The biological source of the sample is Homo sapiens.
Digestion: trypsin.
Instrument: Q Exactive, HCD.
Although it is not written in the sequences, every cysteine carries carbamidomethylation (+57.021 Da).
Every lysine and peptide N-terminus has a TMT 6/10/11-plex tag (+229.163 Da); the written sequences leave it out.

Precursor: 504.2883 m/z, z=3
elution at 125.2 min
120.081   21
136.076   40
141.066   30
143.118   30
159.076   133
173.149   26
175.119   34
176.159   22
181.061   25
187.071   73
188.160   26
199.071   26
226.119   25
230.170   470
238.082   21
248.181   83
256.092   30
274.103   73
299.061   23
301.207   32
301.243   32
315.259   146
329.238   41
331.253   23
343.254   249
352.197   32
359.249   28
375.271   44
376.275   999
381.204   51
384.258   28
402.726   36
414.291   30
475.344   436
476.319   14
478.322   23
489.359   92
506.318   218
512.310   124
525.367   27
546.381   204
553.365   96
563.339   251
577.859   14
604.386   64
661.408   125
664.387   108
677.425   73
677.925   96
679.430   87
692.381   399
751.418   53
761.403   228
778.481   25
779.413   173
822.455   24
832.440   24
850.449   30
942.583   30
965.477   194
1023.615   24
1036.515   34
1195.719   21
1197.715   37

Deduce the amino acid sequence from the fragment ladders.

The precursor at m/z 504.2883, charge 3+, has a neutral mass of 1509.843 Da.

y series, read from the C-terminus, starting from water plus a proton (19.018):
y1 376.275: +357.257 = K(+229.16)
y2 475.344: +99.069 = V
y3 546.381: +71.037 = A
y4 661.408: +115.027 = D
Gap from the last y ion to MH+: 849.44 = a stretch of undetermined residues

b series read N-terminus first; origin at a proton (1.007):
b1 343.254: +342.247 = L/I with the terminal +229.16
b2 506.318: +163.064 = Y
b3 563.339: +57.021 = G
b4 692.381: +129.042 = E
b5 779.413: +87.032 = S
b6 850.449: +71.036 = A
b7 965.477: +115.028 = D
b8 1036.515: +71.038 = A
Gap from the last b ion to MH+ - H2O: 456.32 = possibly K(+229.16) + V

The spectrum is assigned to IYGESADAVK, calculated mass 1509.844 Da. Note that the steps do not separate L from I.

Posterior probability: 0.99
Fragment matches:
376.275  y1
230.170  intact tag
475.344  y2
692.381  b4
563.339  b3
343.254  b1
761.403  b5-H2O
506.318  b2
546.381  y3
965.477  b7
779.413  b5
315.259  a1
159.076  int SA
661.408  y4
664.387  a4
187.071  int GE
274.103  int GES
751.418  a5
136.076  imm(Y)
1036.515  b8
141.066  int SA-H2O
256.092  int GES-H2O
850.449  b6
359.249  y1-NH3
832.440  b6-H2O
822.455  a6
478.322  a2